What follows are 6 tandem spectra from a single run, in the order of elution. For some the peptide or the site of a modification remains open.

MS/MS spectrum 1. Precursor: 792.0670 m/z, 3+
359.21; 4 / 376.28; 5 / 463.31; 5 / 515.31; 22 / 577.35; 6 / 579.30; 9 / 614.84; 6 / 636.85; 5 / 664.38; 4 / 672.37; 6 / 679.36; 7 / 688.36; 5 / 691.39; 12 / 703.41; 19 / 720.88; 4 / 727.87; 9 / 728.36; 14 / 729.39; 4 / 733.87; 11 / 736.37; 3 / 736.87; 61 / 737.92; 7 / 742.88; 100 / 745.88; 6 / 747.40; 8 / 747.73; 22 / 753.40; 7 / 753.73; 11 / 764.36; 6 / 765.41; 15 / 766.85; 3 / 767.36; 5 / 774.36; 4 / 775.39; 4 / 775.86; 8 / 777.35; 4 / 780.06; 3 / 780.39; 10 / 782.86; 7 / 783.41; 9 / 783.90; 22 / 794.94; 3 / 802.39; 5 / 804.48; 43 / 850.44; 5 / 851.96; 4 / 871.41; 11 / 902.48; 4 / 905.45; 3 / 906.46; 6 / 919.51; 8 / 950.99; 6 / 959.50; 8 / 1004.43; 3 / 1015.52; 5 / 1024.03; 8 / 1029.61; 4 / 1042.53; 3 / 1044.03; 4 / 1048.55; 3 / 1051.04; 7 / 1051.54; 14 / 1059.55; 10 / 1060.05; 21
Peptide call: [+229.1629]-ENTNNS[+79.9663]K[+229.1629]EDINNSK[+229.1629]
Probability correct: 99%
Ion assignments:
359.21; 4 [b1] / 376.28; 5 [y1] / 463.31; 5 [y2] / 515.31; 22 [?] / 577.35; 6 [y3] / 579.30; 9 [?] / 614.84; 6 [b7-H3PO4(2+)] / 636.85; 5 [?] / 664.38; 4 [?] / 672.37; 6 [?] / 679.36; 7 [b8-H3PO4(2+)] / 688.36; 5 [?] / 691.39; 12 [y4] / 703.41; 19 [y8(2+)] / 720.88; 4 [?] / 727.87; 9 [?] / 728.36; 14 [?] / 729.39; 4 [?] / 733.87; 11 [?] / 736.37; 3 [?] / 736.87; 61 [b9-H3PO4(2+)] / 737.92; 7 [y9-H3PO4(2+)] / 742.88; 100 [?] / 745.88; 6 [?] / 747.40; 8 [?] / 747.73; 22 [?] / 753.40; 7 [?] / 753.73; 11 [?] / 764.36; 6 [?] / 765.41; 15 [?] / 766.85; 3 [?] / 767.36; 5 [?] / 774.36; 4 [?] / 775.39; 4 [?] / 775.86; 8 [?] / 777.35; 4 [b9-NH3(2+)] / 780.06; 3 [?] / 780.39; 10 [?] / 782.86; 7 [?] / 783.41; 9 [?] / 783.90; 22 [?] / 794.94; 3 [y10-H3PO4(2+)] / 802.39; 5 [b5] / 804.48; 43 [y5] / 850.44; 5 [b11-H3PO4(2+)] / 851.96; 4 [y11-H3PO4(2+)] / 871.41; 11 [b6-H3PO4] / 902.48; 4 [y6-NH3] / 905.45; 3 [?] / 906.46; 6 [?] / 919.51; 8 [y6] / 950.99; 6 [?] / 959.50; 8 [y13-H3PO4(2+)] / 1004.43; 3 [?] / 1015.52; 5 [?] / 1024.03; 8 [?] / 1029.61; 4 [?] / 1042.53; 3 [?] / 1044.03; 4 [?] / 1048.55; 3 [y7] / 1051.04; 7 [?] / 1051.54; 14 [?] / 1059.55; 10 [?] / 1060.05; 21 [?]

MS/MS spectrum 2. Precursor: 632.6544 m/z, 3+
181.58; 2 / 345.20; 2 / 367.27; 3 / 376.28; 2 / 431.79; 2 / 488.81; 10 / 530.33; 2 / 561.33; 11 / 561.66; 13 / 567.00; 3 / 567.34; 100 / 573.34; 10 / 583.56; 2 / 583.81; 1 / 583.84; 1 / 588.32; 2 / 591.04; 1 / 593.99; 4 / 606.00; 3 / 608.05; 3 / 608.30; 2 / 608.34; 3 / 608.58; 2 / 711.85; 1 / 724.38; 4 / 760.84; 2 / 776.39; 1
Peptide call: [+229.1629]-DLNS[+79.9663]T[+79.9663]NEK[+229.1629]K[+229.1629]
Probability correct: 90%
Ion assignments:
181.58; 2 [?] / 345.20; 2 [b1] / 367.27; 3 [y2(2+)] / 376.28; 2 [y1] / 431.79; 2 [y3(2+)] / 488.81; 10 [y4(2+)] / 530.33; 2 [y5-H3PO4(2+)] / 561.33; 11 [?] / 561.66; 13 [?] / 567.00; 3 [?] / 567.34; 100 [?] / 573.34; 10 [?] / 583.56; 2 [?] / 583.81; 1 [?] / 583.84; 1 [?] / 588.32; 2 [?] / 591.04; 1 [?] / 593.99; 4 [?] / 606.00; 3 [?] / 608.05; 3 [?] / 608.30; 2 [?] / 608.34; 3 [?] / 608.58; 2 [?] / 711.85; 1 [b8-H3PO4(2+)] / 724.38; 4 [?] / 760.84; 2 [b8(2+)] / 776.39; 1 [y8(2+)]

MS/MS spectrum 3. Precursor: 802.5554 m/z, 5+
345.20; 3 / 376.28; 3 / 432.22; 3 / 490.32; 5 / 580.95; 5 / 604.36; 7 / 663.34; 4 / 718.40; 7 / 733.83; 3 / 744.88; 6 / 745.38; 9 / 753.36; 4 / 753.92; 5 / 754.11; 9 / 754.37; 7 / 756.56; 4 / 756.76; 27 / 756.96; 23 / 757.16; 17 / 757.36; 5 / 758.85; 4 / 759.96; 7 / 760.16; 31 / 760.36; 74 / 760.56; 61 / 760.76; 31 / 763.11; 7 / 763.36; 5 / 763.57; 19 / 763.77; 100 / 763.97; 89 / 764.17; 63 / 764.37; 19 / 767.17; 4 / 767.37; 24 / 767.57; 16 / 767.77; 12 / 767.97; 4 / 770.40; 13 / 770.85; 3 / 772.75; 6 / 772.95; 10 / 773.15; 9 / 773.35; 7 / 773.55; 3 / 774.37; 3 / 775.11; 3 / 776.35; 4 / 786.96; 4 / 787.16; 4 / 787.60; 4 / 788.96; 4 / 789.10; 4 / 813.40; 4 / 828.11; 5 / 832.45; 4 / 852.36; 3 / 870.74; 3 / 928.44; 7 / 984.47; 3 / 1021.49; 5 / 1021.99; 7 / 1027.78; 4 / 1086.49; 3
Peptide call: [+229.1629]-DSSRHS[+79.9663]NNIYNYQS[+79.9663]VDNHYINEHNNNNK[+229.1629]
Probability correct: 20%
Other contenders: [+229.1629]-DSS[+79.9663]RHSNNIYNYQS[+79.9663]VDNHYINEHNNNNK[+229.1629] (confidence 15%); [+229.1629]-DSS[+79.9663]RHS[+79.9663]NNIYNYQSVDNHYINEHNNNNK[+229.1629] (confidence 15%); [+229.1629]-DS[+79.9663]SRHSNNIYNYQS[+79.9663]VDNHYINEHNNNNK[+229.1629] (confidence 10%); something else (confidence 40%)
Ion assignments for the leading candidate:
345.20; 3 [b1] / 376.28; 3 [y1] / 432.22; 3 [?] / 490.32; 5 [y2] / 580.95; 5 [?] / 604.36; 7 [y3] / 663.34; 4 [y9(2+)] / 718.40; 7 [y4] / 733.83; 3 [?] / 744.88; 6 [y10(2+)] / 745.38; 9 [y10(2+) iso1] / 753.36; 4 [?] / 753.92; 5 [?] / 754.11; 9 [?] / 754.37; 7 [?] / 756.56; 4 [?] / 756.76; 27 [?] / 756.96; 23 [?] / 757.16; 17 [?] / 757.36; 5 [?] / 758.85; 4 [?] / 759.96; 7 [?] / 760.16; 31 [?] / 760.36; 74 [?] / 760.56; 61 [?] / 760.76; 31 [?] / 763.11; 7 [?] / 763.36; 5 [?] / 763.57; 19 [?] / 763.77; 100 [?] / 763.97; 89 [?] / 764.17; 63 [?] / 764.37; 19 [?] / 767.17; 4 [?] / 767.37; 24 [?] / 767.57; 16 [?] / 767.77; 12 [?] / 767.97; 4 [?] / 770.40; 13 [?] / 770.85; 3 [?] / 772.75; 6 [?] / 772.95; 10 [?] / 773.15; 9 [?] / 773.35; 7 [?] / 773.55; 3 [?] / 774.37; 3 [?] / 775.11; 3 [?] / 776.35; 4 [?] / 786.96; 4 [?] / 787.16; 4 [?] / 787.60; 4 [?] / 788.96; 4 [?] / 789.10; 4 [?] / 813.40; 4 [y11(2+)] / 828.11; 5 [?] / 832.45; 4 [y5] / 852.36; 3 [?] / 870.74; 3 [?] / 928.44; 7 [?] / 984.47; 3 [?] / 1021.49; 5 [?] / 1021.99; 7 [?] / 1027.78; 4 [?] / 1086.49; 3 [?]

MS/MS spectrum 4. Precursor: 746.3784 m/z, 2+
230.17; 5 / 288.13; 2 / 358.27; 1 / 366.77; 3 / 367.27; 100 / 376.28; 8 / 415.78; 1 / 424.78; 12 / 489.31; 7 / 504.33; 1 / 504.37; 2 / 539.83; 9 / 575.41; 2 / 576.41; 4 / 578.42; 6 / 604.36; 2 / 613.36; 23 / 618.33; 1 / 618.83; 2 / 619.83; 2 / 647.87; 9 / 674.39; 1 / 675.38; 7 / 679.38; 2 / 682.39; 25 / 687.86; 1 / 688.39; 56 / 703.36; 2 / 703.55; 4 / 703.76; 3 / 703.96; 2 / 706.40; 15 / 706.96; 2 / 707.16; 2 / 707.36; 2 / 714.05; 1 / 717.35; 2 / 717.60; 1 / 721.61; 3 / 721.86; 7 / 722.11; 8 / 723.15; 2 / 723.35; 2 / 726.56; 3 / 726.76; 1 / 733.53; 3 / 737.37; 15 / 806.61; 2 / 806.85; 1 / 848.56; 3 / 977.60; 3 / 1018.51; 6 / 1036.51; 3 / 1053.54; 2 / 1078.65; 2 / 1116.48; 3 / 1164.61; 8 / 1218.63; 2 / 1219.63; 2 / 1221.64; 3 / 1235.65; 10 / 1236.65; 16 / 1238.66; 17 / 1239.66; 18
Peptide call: [+42.0106]-GS[+79.9663]FTEDK[+229.1629]K[+229.1629]
Probability correct: 99%
Ion assignments:
230.17; 5 [cleaved tag] / 288.13; 2 [?] / 358.27; 1 [y1-H2O] / 366.77; 3 [?] / 367.27; 100 [?] / 376.28; 8 [y1] / 415.78; 1 [?] / 424.78; 12 [?] / 489.31; 7 [y4(2+)] / 504.33; 1 [?] / 504.37; 2 [?] / 539.83; 9 [y5(2+)] / 575.41; 2 [?] / 576.41; 4 [?] / 578.42; 6 [?] / 604.36; 2 [y6-H2O(2+)] / 613.36; 23 [y6(2+)] / 618.33; 1 [?] / 618.83; 2 [?] / 619.83; 2 [?] / 647.87; 9 [y7-H3PO4(2+)] / 674.39; 1 [?] / 675.38; 7 [?] / 679.38; 2 [?] / 682.39; 25 [?] / 687.86; 1 [y7-H2O(2+)] / 688.39; 56 [?] / 703.36; 2 [?] / 703.55; 4 [?] / 703.76; 3 [?] / 703.96; 2 [?] / 706.40; 15 [?] / 706.96; 2 [?] / 707.16; 2 [?] / 707.36; 2 [?] / 714.05; 1 [?] / 717.35; 2 [?] / 717.60; 1 [?] / 721.61; 3 [?] / 721.86; 7 [?] / 722.11; 8 [?] / 723.15; 2 [?] / 723.35; 2 [?] / 726.56; 3 [?] / 726.76; 1 [?] / 733.53; 3 [y2] / 737.37; 15 [precursor-H2O(2+)] / 806.61; 2 [?] / 806.85; 1 [?] / 848.56; 3 [y3] / 977.60; 3 [y4] / 1018.51; 6 [b7-H3PO4] / 1036.51; 3 [?] / 1053.54; 2 [?] / 1078.65; 2 [y5] / 1116.48; 3 [b7] / 1164.61; 8 [?] / 1218.63; 2 [?] / 1219.63; 2 [?] / 1221.64; 3 [?] / 1235.65; 10 [?] / 1236.65; 16 [?] / 1238.66; 17 [?] / 1239.66; 18 [?]

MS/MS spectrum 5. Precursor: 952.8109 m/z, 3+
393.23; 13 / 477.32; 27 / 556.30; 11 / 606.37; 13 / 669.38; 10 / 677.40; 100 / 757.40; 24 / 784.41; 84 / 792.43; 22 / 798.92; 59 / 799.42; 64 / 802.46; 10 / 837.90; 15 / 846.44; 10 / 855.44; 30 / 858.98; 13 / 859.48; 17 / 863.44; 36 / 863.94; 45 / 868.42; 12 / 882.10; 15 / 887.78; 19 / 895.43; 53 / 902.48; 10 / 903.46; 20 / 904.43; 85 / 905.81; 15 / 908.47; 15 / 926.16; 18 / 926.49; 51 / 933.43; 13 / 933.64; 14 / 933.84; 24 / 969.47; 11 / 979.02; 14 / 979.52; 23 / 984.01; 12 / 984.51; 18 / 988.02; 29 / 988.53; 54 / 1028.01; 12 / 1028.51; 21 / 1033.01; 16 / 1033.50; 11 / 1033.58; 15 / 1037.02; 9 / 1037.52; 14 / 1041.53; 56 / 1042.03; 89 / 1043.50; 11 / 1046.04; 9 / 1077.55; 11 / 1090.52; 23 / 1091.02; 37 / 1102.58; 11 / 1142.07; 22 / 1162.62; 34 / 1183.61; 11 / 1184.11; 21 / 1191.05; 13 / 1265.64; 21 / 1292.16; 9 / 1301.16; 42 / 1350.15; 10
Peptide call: [+229.1629]-YYLDEENK[+229.1629]T[+79.9663]EIQDAETK[+229.1629]
Probability correct: 99%
Ion assignments:
393.23; 13 [b1] / 477.32; 27 [y2] / 556.30; 11 [b2] / 606.37; 13 [y3] / 669.38; 10 [b3] / 677.40; 100 [y4] / 757.40; 24 [b8(2+)] / 784.41; 84 [b4] / 792.43; 22 [y5] / 798.92; 59 [b9-H3PO4(2+)] / 799.42; 64 [b9-H3PO4(2+) iso1] / 802.46; 10 [?] / 837.90; 15 [?] / 846.44; 10 [?] / 855.44; 30 [?] / 858.98; 13 [y11-H3PO4(2+)] / 859.48; 17 [y11-H3PO4(2+) iso1] / 863.44; 36 [b10-H3PO4(2+)] / 863.94; 45 [b10-H3PO4(2+) iso1] / 868.42; 12 [?] / 882.10; 15 [?] / 887.78; 19 [?] / 895.43; 53 [?] / 902.48; 10 [y6-H2O] / 903.46; 20 [y6-NH3] / 904.43; 85 [?] / 905.81; 15 [?] / 908.47; 15 [?] / 926.16; 18 [?] / 926.49; 51 [?] / 933.43; 13 [?] / 933.64; 14 [?] / 933.84; 24 [?] / 969.47; 11 [?] / 979.02; 14 [?] / 979.52; 23 [?] / 984.01; 12 [b12-H3PO4(2+)] / 984.51; 18 [b12-H3PO4(2+) iso1] / 988.02; 29 [y13-H3PO4(2+)] / 988.53; 54 [y13-H3PO4(2+) iso1] / 1028.01; 12 [y13-H2O(2+)] / 1028.51; 21 [y13-H2O(2+) iso1] / 1033.01; 16 [?] / 1033.50; 11 [?] / 1033.58; 15 [y7] / 1037.02; 9 [y13(2+)] / 1037.52; 14 [y13(2+) iso1] / 1041.53; 56 [b13-H3PO4(2+)] / 1042.03; 89 [b13-H3PO4(2+) iso1] / 1043.50; 11 [?] / 1046.04; 9 [?] / 1077.55; 11 [?] / 1090.52; 23 [b13(2+)] / 1091.02; 37 [b13(2+) iso1] / 1102.58; 11 [?] / 1142.07; 22 [y15-H2O(2+)] / 1162.62; 34 [y8] / 1183.61; 11 [y16-H3PO4(2+)] / 1184.11; 21 [y16-H3PO4(2+) iso1] / 1191.05; 13 [?] / 1265.64; 21 [?] / 1292.16; 9 [?] / 1301.16; 42 [?] / 1350.15; 10 [?]

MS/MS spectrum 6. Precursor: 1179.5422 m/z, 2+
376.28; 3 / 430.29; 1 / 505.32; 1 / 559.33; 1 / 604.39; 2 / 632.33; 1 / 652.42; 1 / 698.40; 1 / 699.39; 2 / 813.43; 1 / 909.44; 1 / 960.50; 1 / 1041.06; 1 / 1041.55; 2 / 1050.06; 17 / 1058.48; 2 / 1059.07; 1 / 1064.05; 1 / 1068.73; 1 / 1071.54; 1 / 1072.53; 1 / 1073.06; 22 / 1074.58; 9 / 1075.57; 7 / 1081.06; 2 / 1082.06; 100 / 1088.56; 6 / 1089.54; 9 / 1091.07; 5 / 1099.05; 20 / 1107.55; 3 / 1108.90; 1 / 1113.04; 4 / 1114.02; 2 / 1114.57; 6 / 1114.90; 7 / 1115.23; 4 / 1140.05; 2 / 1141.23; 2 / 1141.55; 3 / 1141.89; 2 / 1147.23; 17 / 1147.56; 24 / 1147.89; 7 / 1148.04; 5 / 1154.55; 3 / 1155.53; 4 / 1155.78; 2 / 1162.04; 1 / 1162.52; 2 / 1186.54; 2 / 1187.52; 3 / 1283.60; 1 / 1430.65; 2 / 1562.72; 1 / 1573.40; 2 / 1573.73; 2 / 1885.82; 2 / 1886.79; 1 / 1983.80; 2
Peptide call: [+229.1629]-SIQAS[+79.9663]NFEPSGS[+79.9663]M[+15.9949]QLK[+229.1629]
Probability correct: 45%
Other contenders: [+229.1629]-SIQAS[+79.9663]NFEPS[+79.9663]GSM[+15.9949]QLK[+229.1629] (confidence 35%); something else (confidence 20%)
Ion assignments for the leading candidate:
376.28; 3 [y1] / 430.29; 1 [b2] / 505.32; 1 [?] / 559.33; 1 [?] / 604.39; 2 [?] / 632.33; 1 [?] / 652.42; 1 [?] / 698.40; 1 [b5-H3PO4] / 699.39; 2 [?] / 813.43; 1 [?] / 909.44; 1 [?] / 960.50; 1 [?] / 1041.06; 1 [?] / 1041.55; 2 [?] / 1050.06; 17 [?] / 1058.48; 2 [y7-NH3] / 1059.07; 1 [?] / 1064.05; 1 [?] / 1068.73; 1 [?] / 1071.54; 1 [?] / 1072.53; 1 [?] / 1073.06; 22 [?] / 1074.58; 9 [y8-H3PO4] / 1075.57; 7 [?] / 1081.06; 2 [?] / 1082.06; 100 [?] / 1088.56; 6 [b8-H3PO4] / 1089.54; 9 [?] / 1091.07; 5 [?] / 1099.05; 20 [?] / 1107.55; 3 [?] / 1108.90; 1 [?] / 1113.04; 4 [?] / 1114.02; 2 [?] / 1114.57; 6 [?] / 1114.90; 7 [?] / 1115.23; 4 [?] / 1140.05; 2 [?] / 1141.23; 2 [?] / 1141.55; 3 [?] / 1141.89; 2 [?] / 1147.23; 17 [?] / 1147.56; 24 [?] / 1147.89; 7 [?] / 1148.04; 5 [?] / 1154.55; 3 [y8-H2O] / 1155.53; 4 [y8-NH3] / 1155.78; 2 [?] / 1162.04; 1 [?] / 1162.52; 2 [?] / 1186.54; 2 [b8] / 1187.52; 3 [?] / 1283.60; 1 [b9] / 1430.65; 2 [?] / 1562.72; 1 [y11] / 1573.40; 2 [?] / 1573.73; 2 [?] / 1885.82; 2 [?] / 1886.79; 1 [?] / 1983.80; 2 [?]

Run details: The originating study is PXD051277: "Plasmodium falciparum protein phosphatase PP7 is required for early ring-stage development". The sample originates from Plasmodium falciparum 3D7. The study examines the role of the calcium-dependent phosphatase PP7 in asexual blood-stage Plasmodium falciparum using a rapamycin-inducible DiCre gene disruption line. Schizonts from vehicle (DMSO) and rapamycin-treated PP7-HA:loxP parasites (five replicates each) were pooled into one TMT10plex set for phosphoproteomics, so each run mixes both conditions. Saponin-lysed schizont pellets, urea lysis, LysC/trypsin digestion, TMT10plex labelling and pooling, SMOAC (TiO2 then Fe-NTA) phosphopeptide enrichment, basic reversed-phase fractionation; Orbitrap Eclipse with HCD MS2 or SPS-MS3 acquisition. Proteins were digested with trypsin. Spectra were acquired by CID fragmentation; the instrument was Orbitrap Eclipse.